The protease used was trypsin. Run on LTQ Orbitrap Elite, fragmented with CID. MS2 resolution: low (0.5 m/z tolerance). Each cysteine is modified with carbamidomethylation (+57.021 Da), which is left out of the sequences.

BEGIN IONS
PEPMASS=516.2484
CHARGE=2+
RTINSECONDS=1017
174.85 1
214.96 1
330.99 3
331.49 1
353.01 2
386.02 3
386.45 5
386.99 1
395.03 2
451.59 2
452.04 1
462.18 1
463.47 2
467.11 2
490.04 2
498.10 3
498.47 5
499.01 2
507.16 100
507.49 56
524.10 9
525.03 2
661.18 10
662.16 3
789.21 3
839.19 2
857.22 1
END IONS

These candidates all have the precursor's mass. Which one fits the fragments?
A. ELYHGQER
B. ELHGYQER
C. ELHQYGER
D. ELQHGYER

The answer is D, ELQHGYER.

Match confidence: 99%
Peak identities: a2 (214.96) | y5^2+ (330.99) | b3-H2O (353.01) | y6-H2O^2+ (386.02) | y7^2+ (451.59) | y3 (467.11) | b4-H2O (490.04) | prec-H2O^2+ (507.16) | y4 (524.10) | y4 M+1 (525.03) | y5 (661.18) | y5 M+1 (662.16) | y6 (789.21) | b7-H2O (839.19) | b7 (857.22)